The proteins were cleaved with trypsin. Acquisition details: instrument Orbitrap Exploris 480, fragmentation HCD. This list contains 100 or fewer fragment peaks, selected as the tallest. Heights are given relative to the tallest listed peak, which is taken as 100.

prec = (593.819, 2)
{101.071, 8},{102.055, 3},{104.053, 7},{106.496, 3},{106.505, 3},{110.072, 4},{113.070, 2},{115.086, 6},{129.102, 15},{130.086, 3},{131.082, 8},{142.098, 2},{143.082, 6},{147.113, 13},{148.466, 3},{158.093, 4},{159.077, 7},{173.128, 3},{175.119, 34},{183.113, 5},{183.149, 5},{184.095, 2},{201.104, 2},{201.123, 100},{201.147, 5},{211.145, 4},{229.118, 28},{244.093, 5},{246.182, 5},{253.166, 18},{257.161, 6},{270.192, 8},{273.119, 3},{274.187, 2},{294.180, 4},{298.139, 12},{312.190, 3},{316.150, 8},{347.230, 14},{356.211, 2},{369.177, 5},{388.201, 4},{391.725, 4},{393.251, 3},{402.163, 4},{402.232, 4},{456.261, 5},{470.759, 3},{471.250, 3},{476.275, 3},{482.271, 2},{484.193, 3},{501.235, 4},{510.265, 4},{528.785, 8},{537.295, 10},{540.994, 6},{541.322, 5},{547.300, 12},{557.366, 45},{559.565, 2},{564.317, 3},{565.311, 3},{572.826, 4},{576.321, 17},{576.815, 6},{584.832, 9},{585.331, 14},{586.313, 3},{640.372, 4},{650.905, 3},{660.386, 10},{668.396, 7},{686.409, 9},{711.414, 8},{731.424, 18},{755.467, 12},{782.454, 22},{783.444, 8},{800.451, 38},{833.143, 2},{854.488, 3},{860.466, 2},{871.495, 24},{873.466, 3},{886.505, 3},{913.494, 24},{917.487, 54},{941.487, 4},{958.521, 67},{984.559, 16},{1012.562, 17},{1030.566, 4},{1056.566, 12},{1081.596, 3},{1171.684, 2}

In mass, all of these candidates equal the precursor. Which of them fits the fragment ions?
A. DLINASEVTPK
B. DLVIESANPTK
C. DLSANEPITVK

Option: C; peptide: DLSANEPITVK. Counting the matched b and y ions gives 3 for A, 3 for B and 11 for C.

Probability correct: 0.99
Labelled peaks:
102.055	imm(E)
129.102	y_1-H2O+
130.086	y_1-NH3+
131.082	int(SA-CO)
147.113	y_1+
159.077	int(SA)
183.149	int(PI-CO)
201.123	a_2+
211.145	int(PI)
229.118	b_2+
244.093	int(NE)
246.182	y_2+
273.119	int(SAN)
294.180	int(PIT-H2O)
298.139	b_3-H2O+
312.190	int(PIT)
316.150	b_3+
347.230	y_3+
369.177	b_4-H2O+
391.725	y_7-H2O++
402.163	int(SANE)
470.759	y_9-H2O++
471.250	y_9-NH3++
501.235	b_5+
557.366	y_5+
668.396	y_6-H2O+
686.409	y_6+
800.451	y_7+
871.495	y_8+
941.487	y_9-NH3+
958.521	y_9+
Further peaks fit a co-eluting peptide: IRGEAIAAMVR, charge 2, m/z 593.84; its peaks: y_1+ 175.119, b_2+ 270.192, y_2+ 274.187, y_5+ 547.300, y_6+ 660.386, b_7+ 711.414, y_7+ 731.424, b_8+ 782.454, y_8+ 860.466, b_9+ 913.494, y_9+ 917.487, b_10+ 1012.562